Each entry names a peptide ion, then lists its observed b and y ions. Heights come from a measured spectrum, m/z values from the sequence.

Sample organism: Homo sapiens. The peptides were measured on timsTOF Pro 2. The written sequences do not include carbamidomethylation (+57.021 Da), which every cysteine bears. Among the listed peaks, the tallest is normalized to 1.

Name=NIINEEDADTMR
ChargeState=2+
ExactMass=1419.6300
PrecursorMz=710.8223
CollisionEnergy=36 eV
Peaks
407.207 | 0.555 = y3
455.261 | 0.555 = b4
522.234 | 0.445 = y4
584.304 | 1.000 = b5
593.271 | 0.598 = y5
708.298 | 1.000 = y6
837.341 | 0.445 = y7
966.383 | 0.451 = y8
1080.426 | 0.451 = y9
1193.510 | 0.762 = y10

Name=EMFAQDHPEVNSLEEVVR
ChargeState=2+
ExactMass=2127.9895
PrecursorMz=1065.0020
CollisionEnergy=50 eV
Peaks
373.256 | 0.419 = y3
408.159 | 0.607 = b3
631.341 | 0.742 = y5
859.340 | 0.645 = b7
945.500 | 0.489 = y8
1044.568 | 1.000 = y9
1270.664 | 0.339 = y11
1298.547 | 0.231 = b11
1407.723 | 0.376 = y12

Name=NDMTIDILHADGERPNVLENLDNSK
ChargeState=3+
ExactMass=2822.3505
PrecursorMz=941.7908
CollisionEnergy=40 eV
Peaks
361.118 | 0.506 = b3
462.165 | 0.929 = b4
463.215 | 0.690 = y4
690.276 | 0.262 = b6
946.452 | 0.554 = b17 2+
954.464 | 1.000 = y17 2+
1011.006 | 0.738 = y18 2+
1125.062 | 0.637 = y20 2+
1181.604 | 0.458 = y21 2+
1295.614 | 0.399 = b23 2+

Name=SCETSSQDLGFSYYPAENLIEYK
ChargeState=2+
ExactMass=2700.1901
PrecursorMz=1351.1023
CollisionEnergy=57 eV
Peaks
439.219 | 0.416 = y3
552.303 | 0.573 = y4
665.387 | 0.376 = y5
779.430 | 0.281 = y6
780.283 | 1.000 = b7
895.310 | 0.517 = b8
979.509 | 0.298 = y8
1008.394 | 0.393 = b9
1065.415 | 0.326 = b10
1076.562 | 0.287 = y9
1239.626 | 0.152 = y10
1299.516 | 0.410 = b12

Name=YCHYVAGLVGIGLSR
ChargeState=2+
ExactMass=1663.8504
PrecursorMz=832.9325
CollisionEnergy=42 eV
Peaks
432.257 | 0.693 = y4
461.160 | 0.490 = b3
602.362 | 0.495 = y6
624.224 | 0.135 = b4
701.430 | 1.000 = y7
723.292 | 0.594 = b5
814.515 | 0.568 = y8
871.536 | 0.844 = y9
942.573 | 0.365 = y10
964.435 | 0.641 = b8
1063.503 | 0.422 = b9
1204.705 | 0.271 = y12
1341.764 | 0.297 = y13